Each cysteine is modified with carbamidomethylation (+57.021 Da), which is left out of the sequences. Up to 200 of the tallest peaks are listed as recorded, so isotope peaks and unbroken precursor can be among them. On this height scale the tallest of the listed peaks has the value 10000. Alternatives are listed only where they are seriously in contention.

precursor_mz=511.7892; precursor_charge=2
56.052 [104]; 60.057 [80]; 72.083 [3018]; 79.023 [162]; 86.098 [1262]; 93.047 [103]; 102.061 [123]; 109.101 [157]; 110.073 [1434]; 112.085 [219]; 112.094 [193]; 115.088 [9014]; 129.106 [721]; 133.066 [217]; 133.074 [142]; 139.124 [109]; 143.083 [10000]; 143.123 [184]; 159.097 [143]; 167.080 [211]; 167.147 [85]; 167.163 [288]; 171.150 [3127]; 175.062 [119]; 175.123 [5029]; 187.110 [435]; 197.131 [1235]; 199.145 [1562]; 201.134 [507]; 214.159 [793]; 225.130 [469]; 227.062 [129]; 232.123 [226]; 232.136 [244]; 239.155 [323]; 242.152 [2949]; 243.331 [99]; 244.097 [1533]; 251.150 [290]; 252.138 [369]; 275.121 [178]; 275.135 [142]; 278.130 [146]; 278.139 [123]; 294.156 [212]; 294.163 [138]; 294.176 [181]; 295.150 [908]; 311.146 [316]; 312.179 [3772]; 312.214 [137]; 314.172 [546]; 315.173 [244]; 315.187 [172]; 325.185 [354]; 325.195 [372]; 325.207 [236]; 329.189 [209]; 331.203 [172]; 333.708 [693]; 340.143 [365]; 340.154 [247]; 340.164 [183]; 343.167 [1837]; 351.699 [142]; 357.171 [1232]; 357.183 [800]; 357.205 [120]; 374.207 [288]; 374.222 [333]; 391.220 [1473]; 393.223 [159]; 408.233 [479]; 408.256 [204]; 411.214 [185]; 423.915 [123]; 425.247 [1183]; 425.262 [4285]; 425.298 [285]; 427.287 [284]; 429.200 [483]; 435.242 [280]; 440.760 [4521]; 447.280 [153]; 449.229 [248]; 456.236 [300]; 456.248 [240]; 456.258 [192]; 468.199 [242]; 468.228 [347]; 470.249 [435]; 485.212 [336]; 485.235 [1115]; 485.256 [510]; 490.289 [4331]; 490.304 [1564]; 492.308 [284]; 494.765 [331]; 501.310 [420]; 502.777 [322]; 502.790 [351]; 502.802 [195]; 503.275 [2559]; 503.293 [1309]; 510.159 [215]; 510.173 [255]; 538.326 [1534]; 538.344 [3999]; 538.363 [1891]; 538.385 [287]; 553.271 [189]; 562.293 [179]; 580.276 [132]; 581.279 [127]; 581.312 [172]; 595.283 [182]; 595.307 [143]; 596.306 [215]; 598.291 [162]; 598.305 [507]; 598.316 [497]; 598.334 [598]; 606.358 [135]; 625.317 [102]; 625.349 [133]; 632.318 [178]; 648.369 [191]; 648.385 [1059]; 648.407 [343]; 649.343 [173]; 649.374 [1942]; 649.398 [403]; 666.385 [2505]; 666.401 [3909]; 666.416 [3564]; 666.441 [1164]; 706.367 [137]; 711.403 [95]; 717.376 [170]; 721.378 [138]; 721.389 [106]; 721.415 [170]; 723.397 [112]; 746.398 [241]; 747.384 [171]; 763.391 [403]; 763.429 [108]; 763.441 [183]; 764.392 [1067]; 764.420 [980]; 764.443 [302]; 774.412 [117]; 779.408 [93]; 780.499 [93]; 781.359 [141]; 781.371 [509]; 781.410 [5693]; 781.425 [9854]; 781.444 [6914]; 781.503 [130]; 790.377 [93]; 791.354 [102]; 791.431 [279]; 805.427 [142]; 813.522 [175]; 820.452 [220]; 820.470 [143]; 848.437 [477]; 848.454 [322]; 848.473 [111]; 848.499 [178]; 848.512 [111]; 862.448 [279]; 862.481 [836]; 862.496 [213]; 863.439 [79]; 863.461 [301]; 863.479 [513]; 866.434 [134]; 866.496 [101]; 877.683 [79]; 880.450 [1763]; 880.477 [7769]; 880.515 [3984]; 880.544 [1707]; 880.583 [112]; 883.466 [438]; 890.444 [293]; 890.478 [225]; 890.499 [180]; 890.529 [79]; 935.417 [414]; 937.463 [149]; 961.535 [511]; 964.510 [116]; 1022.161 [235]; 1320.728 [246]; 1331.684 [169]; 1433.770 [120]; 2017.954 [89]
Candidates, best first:
  (carb)-VVDQLLHR (prob. 90%)
PTMs: carbamylation on the N-terminus
Formula: C44H75N15O13
Theoretical neutral mass: 1021.5669 Da
Error: -3.0 ppm
Explained intensity: 46%
Bond coverage: 7 of 7
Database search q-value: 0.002
Protein: MarR family transcriptional regulator (SGL43_06895, A0ABM9H859)
Protein positions: 92-99
Species: Streptomyces globisporus
Residues the ladder does not order: none
Interpreted peaks: 312.179 y2 | 425.262 y3 | 538.344 y4 | 666.401 y5 | 333.708 y5^2 | 781.425 y6 | 391.220 y6^2 | 880.515 y7 | 440.760 y7^2 | 143.083 b1 | 242.152 b2 | 357.171 b3 | 485.235 b4 | 598.316 b5 | 711.403 b6 | 848.454 b7 | 295.150 y2-NH3 | 408.233 y3-NH3 | 649.374 y5-NH3 | 325.195 y5-NH3^2 | 763.429 y6-H2O | 764.392 y6-NH3 | 862.481 y7-H2O | 863.461 y7-NH3 | 115.088 a1 | 214.159 a2 | 820.470 a7 | 502.790 precursor-H2O^2 | 503.275 precursor-NH3^2 | 251.150 internal LH | 456.248 internal VDQL | 72.083 imm. V | 86.098 imm. L/I | 110.073 imm. H

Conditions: The biological material was derived from Streptomyces globisporus. Sample conditions: material: mycelium; setting: rhizosphere isolate of wild medicinal plants; medium: ISP-4 broth; time: 3 days growth; extract: intracellular proteins, tryptic digest. The enzyme used for digestion was trypsin. MS/MS acquired on TripleTOF 5600.